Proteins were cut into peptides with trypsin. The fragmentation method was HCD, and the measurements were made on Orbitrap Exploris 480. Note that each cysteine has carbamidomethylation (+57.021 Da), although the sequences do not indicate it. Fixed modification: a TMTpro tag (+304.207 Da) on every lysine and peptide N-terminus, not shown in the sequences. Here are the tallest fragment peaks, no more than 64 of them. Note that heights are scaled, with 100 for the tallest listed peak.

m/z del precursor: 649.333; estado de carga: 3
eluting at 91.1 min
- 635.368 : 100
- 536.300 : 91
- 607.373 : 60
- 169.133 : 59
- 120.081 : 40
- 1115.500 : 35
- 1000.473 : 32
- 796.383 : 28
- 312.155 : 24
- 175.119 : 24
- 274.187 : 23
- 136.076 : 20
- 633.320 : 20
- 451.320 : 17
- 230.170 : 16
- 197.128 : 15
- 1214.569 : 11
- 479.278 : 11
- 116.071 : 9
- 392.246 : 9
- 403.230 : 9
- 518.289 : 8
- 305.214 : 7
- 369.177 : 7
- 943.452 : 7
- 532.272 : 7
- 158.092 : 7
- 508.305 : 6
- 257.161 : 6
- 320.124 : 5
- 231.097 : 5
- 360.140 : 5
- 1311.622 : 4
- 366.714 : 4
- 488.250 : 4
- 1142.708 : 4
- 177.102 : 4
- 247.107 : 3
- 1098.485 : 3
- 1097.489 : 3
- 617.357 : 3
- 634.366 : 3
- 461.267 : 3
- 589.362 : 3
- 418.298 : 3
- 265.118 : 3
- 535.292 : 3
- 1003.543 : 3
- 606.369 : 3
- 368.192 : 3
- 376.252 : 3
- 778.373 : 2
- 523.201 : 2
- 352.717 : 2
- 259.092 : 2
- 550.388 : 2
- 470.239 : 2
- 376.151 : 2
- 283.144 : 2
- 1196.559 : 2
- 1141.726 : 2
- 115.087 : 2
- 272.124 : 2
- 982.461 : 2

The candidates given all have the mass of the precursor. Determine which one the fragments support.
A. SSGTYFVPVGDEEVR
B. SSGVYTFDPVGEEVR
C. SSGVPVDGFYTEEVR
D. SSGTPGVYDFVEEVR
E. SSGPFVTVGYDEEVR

C: SSGVPVDGFYTEEVR.

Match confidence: 99%
Fragment matches:
175.119 → y1 +R
274.187 → y2 +V
403.230 → y3 +E
532.272 → y4 +E
633.320 → y5 +T
796.383 → y6 +Y
943.452 → y7 +F
1000.473 → y8 +G
1115.500 → y9 +D
1214.569 → y10 +V
1311.622 → y11 +P
392.246 → b1 +S
479.278 → b2 +S
536.300 → b3 +G
635.368 → b4 +V
1003.543 → b8
158.092 → y1-NH3
257.161 → y2-NH3
778.373 → y6-H2O
982.461 → y8-H2O
1097.489 → y9-H2O
1196.559 → y10-H2O
461.267 → b2-H2O
518.289 → b3-H2O
617.357 → b4-H2O
508.305 → a3
607.373 → a4
169.133 → internal-VP-CO
197.128 → internal-VP
231.097 → internal-TE
247.107 → internal-YT-H2O
259.092 → internal-EE
265.118 → internal-YT
272.124 → internal-VDG
312.155 → internal-PVD
320.124 → internal-DGF
360.140 → internal-TEE
369.177 → internal-PVDG
523.201 → internal-YTEE
120.081 → imm. F
136.076 → imm. Y
305.214 → intact tag
1098.485 → y9-H2O 13C